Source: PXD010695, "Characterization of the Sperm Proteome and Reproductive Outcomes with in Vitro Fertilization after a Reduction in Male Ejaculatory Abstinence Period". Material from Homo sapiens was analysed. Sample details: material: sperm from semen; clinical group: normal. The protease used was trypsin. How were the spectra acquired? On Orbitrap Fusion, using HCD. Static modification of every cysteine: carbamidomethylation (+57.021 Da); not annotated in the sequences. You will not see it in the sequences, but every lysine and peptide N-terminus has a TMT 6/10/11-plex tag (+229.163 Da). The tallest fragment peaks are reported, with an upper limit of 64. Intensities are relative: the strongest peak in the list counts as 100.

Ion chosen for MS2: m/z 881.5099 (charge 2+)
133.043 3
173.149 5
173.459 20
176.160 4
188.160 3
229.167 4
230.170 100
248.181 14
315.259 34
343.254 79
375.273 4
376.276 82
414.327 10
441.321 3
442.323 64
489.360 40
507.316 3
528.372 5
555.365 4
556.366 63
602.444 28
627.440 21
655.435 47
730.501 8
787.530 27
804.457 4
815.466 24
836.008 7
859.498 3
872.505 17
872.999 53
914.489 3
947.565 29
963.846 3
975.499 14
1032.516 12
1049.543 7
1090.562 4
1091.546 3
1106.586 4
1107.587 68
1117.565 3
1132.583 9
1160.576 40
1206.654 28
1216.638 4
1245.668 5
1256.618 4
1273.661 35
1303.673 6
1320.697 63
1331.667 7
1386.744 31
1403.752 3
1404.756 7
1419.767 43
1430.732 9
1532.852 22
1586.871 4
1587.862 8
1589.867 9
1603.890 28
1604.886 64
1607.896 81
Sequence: LVNVCCGQLLK
Est. probability: 99%
Runners-up: -
Modified residues: only the fixed ones
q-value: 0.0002
Observed mass: 1761.005 Da
Peak annotations:
intact tag 230.170
y1 376.276
b1 343.254
y7 1107.587
b2 442.323
y9 1320.697
b3 556.366
precursor-NH3++ 872.999
b4 655.435
y10 1419.767
b8 1160.576
y2 489.360
b9 1273.661
a1 315.259
b10 1386.744
y8 1206.654
y3 602.444
y5 787.530
b5 815.466
a4 627.440
precursor-H2O++ 872.505
b6 975.499
b7 1032.516
a2 414.327
a8 1132.583
y4 730.501
y9-NH3 1303.673
a9 1245.668
a3 528.372
y7-NH3 1090.562
imm C(cam) 133.043